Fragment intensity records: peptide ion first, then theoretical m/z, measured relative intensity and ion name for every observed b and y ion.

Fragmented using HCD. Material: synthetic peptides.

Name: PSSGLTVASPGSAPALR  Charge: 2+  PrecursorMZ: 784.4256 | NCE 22
<peaks>
175.119 = 5 [y1]
185.092 = 5 [b2]
272.124 = 2 [b3]
329.146 = 4 [b4]
442.230 = 26 [b5]
456.293 = 15 [y4]
527.330 = 6 [y5]
543.277 = 17 [b6]
614.362 = 5 [y6]
642.346 = 29 [b7]
671.383 = 3 [y7]
713.383 = 32 [b8]
735.899 = 2 [y16++]
768.436 = 100 [y8]
800.415 = 32 [b9]
855.468 = 69 [y9]
926.505 = 93 [y10]
1025.574 = 31 [y11]
1112.558 = 7 [b13]
1126.621 = 47 [y12]
1239.706 = 2 [y13]
1296.727 = 5 [y14]
1383.759 = 5 [y15]
1393.732 = 2 [b16]
</peaks>

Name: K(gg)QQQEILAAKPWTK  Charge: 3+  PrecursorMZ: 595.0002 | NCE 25
<peaks>
147.113 = 25 [y1]
371.204 = 17 [b2]
378.685 = 32 [b5++]
401.235 = 16 [y7++]
435.227 = 25 [b6++]
457.777 = 34 [y8++]
491.769 = 23 [b7++]
499.262 = 15 [b3]
514.319 = 12 [y9++]
527.288 = 20 [b8++]
531.293 = 51 [y4]
659.388 = 12 [y5]
706.898 = 33 [y12++]
730.425 = 59 [y6]
756.363 = 76 [b5]
770.928 = 15 [y13++]
801.462 = 100 [y7]
869.448 = 66 [b6]
914.546 = 73 [y8]
982.532 = 14 [b7]
1027.630 = 10 [y9]
1053.569 = 12 [b8]
1124.606 = 16 [b9]
</peaks>

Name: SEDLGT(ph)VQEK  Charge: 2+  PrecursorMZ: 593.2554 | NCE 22
<peaks>
147.113 = 7 [y1]
217.082 = 78 [b2]
276.155 = 12 [y2]
332.109 = 82 [b3]
404.214 = 21 [y3]
427.705 = 2 [y7++]
445.193 = 22 [b4]
485.218 = 19 [y8++]
502.214 = 8 [b5]
503.282 = 10 [y4]
549.739 = 4 [y9++]
741.318 = 90 [y6]
854.402 = 32 [y7]
910.355 = 5 [b8]
969.429 = 100 [y8]
1039.398 = 3 [b9]
</peaks>

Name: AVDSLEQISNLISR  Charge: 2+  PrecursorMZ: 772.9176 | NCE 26
<peaks>
171.113 = 17 [b2]
175.119 = 8 [y1]
262.151 = 37 [y2]
286.140 = 14 [b3]
373.172 = 20 [b4]
375.235 = 21 [y3]
486.256 = 15 [b5]
488.319 = 11 [y4]
530.293 = 1 [y9++]
586.835 = 2 [y10++]
602.362 = 21 [y5]
615.298 = 14 [b6]
630.351 = 2 [y11++]
687.865 = 2 [y12++]
689.394 = 100 [y6]
737.399 = 1 [y13++]
743.357 = 17 [b7]
802.478 = 53 [y7]
856.441 = 16 [b8]
930.537 = 66 [y8]
943.473 = 3 [b9]
1057.516 = 2 [b10]
1059.579 = 90 [y9]
1170.600 = 11 [b11]
1172.663 = 16 [y10]
1259.695 = 12 [y11]
1283.684 = 3 [b12]
1374.722 = 22 [y12]
</peaks>

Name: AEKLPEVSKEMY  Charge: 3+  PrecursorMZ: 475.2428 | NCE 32
<peaks>
182.081 = 89 [y1]
201.087 = 21 [b2]
313.122 = 9 [y2]
329.182 = 21 [b3]
334.684 = 9 [b6++]
384.219 = 2 [b7++]
442.164 = 3 [y3]
442.266 = 100 [b4]
491.731 = 20 [y8++]
539.319 = 15 [b5]
556.303 = 12 [b10++]
570.259 = 19 [y4]
612.321 = 4 [y10++]
657.291 = 71 [y5]
668.361 = 49 [b6]
676.842 = 2 [y11++]
756.360 = 26 [y6]
854.462 = 2 [b8]
885.402 = 5 [y7]
982.455 = 24 [y8]
1095.539 = 2 [y9]
</peaks>

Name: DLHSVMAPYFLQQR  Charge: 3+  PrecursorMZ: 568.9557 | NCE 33
<peaks>
175.119 = 19 [y1]
229.118 = 2 [b2]
272.664 = 2 [y4++]
303.178 = 16 [y2]
342.163 = 2 [b6++]
346.198 = 4 [y5++]
366.177 = 15 [b3]
377.681 = 3 [b7++]
426.208 = 16 [b8++]
431.236 = 56 [y3]
453.209 = 18 [b4]
476.256 = 27 [y7++]
544.320 = 69 [y4]
552.278 = 25 [b5]
683.318 = 35 [b6]
691.389 = 100 [y5]
754.355 = 72 [b7]
851.408 = 3 [b8]
854.452 = 41 [y6]
951.505 = 24 [y7]
1014.471 = 12 [b9]
1022.542 = 2 [y8]
1161.540 = 3 [b10]
</peaks>

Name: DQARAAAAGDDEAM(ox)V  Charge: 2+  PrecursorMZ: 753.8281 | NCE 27
<peaks>
244.093 = 10 [b2]
265.122 = 100 [y2]
315.130 = 3 [b3]
336.159 = 32 [y3]
406.704 = 2 [b9++]
464.218 = 3 [b10++]
465.201 = 2 [y4]
471.231 = 8 [b4]
521.731 = 19 [b11++]
542.268 = 8 [b5]
580.228 = 3 [y5]
586.252 = 74 [b12++]
613.305 = 33 [b6]
621.771 = 61 [b13++]
684.342 = 44 [b7]
695.289 = 30 [b14++]
752.277 = 9 [y7]
755.379 = 48 [b8]
812.401 = 11 [b9]
823.314 = 11 [y8]
894.351 = 8 [y9]
927.428 = 19 [b10]
965.388 = 2 [y10]
1042.455 = 21 [b11]
1171.497 = 40 [b12]
1192.526 = 2 [y12]
1242.535 = 67 [b13]
1263.563 = 3 [y13]
1389.570 = 2 [b14]
</peaks>

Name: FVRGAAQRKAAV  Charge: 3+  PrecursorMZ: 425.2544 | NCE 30
<peaks>
118.086 = 44 [y1]
189.123 = 21 [y2]
436.259 = 6 [y9++]
443.754 = 14 [b8++]
507.801 = 44 [b9++]
514.310 = 12 [y10++]
531.304 = 12 [b5]
543.320 = 55 [b10++]
563.844 = 12 [y11++]
578.839 = 100 [b11++]
602.341 = 9 [b6]
672.415 = 6 [y6]
</peaks>

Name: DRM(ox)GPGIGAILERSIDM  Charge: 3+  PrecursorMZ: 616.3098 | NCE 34
<peaks>
150.058 = 70 [y1]
265.085 = 43 [y2]
315.637 = 4 [b6++]
372.179 = 9 [b7++]
400.690 = 17 [b8++]
432.218 = 4 [y7++]
436.208 = 22 [b9++]
476.192 = 4 [b4]
488.760 = 2 [y8++]
492.750 = 5 [b10++]
621.302 = 21 [y5]
630.266 = 24 [b6]
691.864 = 11 [b13++]
735.380 = 22 [b14++]
743.350 = 15 [b7]
750.345 = 59 [y6]
791.922 = 29 [b15++]
800.372 = 23 [b8]
849.436 = 29 [b16++]
863.429 = 100 [y7]
871.409 = 65 [b9]
976.513 = 26 [y8]
984.493 = 18 [b10]
1047.550 = 8 [y9]
1104.572 = 15 [y10]
</peaks>

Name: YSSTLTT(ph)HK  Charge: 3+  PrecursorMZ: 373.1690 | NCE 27
<peaks>
147.113 = 100 [y1]
251.103 = 75 [b2]
284.172 = 55 [y2]
340.162 = 21 [y5++]
390.686 = 27 [y6++]
434.202 = 45 [y7++]
477.718 = 30 [y8++]
566.233 = 52 [y4]
679.317 = 68 [y5]
780.365 = 41 [y6]
</peaks>

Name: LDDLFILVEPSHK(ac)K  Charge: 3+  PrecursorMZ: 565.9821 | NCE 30
<peaks>
147.113 = 8 [y1]
229.118 = 54 [b2]
317.218 = 14 [y2]
319.685 = 24 [y5++]
344.145 = 77 [b3]
433.740 = 6 [y7++]
454.277 = 8 [y3]
457.229 = 11 [b4]
490.282 = 30 [y8++]
541.309 = 6 [y4]
546.824 = 14 [y9++]
604.298 = 24 [b5]
620.358 = 21 [y10++]
638.362 = 100 [y5]
676.900 = 6 [y11++]
717.382 = 21 [b6]
734.414 = 15 [y12++]
767.405 = 43 [y6]
791.927 = 18 [y13++]
830.466 = 10 [b7]
866.473 = 64 [y7]
979.557 = 55 [y8]
1092.641 = 17 [y9]
1239.710 = 4 [y10]
</peaks>

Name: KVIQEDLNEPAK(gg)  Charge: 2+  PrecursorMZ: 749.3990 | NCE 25
<peaks>
228.171 = 4 [b2]
261.156 = 44 [y1]
332.193 = 9 [y2]
341.255 = 8 [b3]
429.246 = 100 [y3]
469.313 = 4 [b4]
535.280 = 2 [b9++]
558.288 = 7 [y4]
598.356 = 5 [b5]
635.817 = 1 [y10++]
672.331 = 7 [y5]
713.383 = 9 [b6]
785.415 = 5 [y6]
826.467 = 9 [b7]
900.442 = 6 [y7]
940.510 = 14 [b8]
1029.485 = 7 [y8]
1069.552 = 73 [b9]
1157.543 = 7 [y9]
1166.605 = 4 [b10]
1237.642 = 29 [b11]
1270.627 = 9 [y10]
1369.696 = 2 [y11]
</peaks>

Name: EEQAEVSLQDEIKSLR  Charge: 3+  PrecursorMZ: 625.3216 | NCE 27
<peaks>
175.119 = 4 [y1]
259.092 = 8 [b2]
288.203 = 1 [y2]
375.235 = 6 [y3]
387.151 = 6 [b3]
430.745 = 5 [y7++]
458.188 = 4 [b4]
494.775 = 12 [y8++]
503.330 = 6 [y4]
551.317 = 17 [y9++]
587.231 = 2 [b5]
594.833 = 100 [y10++]
616.414 = 3 [y5]
644.367 = 87 [y11++]
708.888 = 60 [y12++]
744.407 = 69 [y13++]
808.436 = 19 [y14++]
860.484 = 9 [y7]
988.542 = 9 [y8]
1101.626 = 2 [y9]
1188.658 = 5 [y10]
1287.727 = 2 [y11]
</peaks>